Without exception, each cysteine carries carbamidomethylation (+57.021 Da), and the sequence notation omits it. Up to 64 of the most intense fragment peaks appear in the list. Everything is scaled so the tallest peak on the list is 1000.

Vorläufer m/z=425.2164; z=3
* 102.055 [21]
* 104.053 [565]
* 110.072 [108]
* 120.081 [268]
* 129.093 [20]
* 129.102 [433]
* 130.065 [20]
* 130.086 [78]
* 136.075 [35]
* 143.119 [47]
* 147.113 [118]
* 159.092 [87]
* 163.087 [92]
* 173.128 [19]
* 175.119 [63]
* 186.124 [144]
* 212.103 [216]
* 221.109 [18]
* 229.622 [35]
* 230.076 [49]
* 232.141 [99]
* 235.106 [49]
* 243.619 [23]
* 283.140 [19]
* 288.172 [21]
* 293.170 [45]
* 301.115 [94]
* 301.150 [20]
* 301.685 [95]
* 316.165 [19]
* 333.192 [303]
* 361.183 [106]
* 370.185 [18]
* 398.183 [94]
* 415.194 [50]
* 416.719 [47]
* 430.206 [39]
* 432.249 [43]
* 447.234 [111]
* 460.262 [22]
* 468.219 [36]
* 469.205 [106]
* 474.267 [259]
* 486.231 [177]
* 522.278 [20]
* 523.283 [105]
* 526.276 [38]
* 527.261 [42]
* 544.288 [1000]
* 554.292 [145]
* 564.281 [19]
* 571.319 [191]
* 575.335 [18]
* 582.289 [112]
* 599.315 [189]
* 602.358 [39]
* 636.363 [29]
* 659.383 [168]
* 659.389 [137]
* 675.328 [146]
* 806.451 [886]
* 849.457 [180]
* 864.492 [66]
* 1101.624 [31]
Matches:
1. GKDNALMPNWK, 99%
Modified residues: none
Formula: C56H88N16O16S
Intensity explained: 58%
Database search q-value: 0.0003
Source protein: Fumarylacetoacetase (NEMVEDRAFT_v1g241460, A7RY01)
Residues: 143-153
Taxon: Nematostella vectensis
Observed mass: 1272.627 Da
Ion assignments: y4 544.288, immonium M 104.053, y1-H2O 129.102, y2 333.192, PN internal 212.103, a6 571.319, b6 599.315, b5 486.231, y5 675.328, b2 186.124, y1 147.113, b6-NH3 582.289, y3 447.234, b5-NH3 469.205, DNA internal 301.115, PNW internal 398.183, immonium W 159.092, y1-NH3 130.086, b4 415.194, DN internal 230.076, b5-NH3(2+) 235.106, y4-NH3 527.261, y3-NH3 430.206, y4-H2O 526.276, b5-H2O 468.219, b5(2+) 243.619, b3 301.150, y2-NH3 316.165, b3-H2O 283.140

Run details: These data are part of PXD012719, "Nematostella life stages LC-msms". Derived from Nematostella vectensis. Digestion enzyme: trypsin. MS instrument: Q Exactive. Where isotope peaks gave a fragment's charge, it was converted to its singly charged m/z.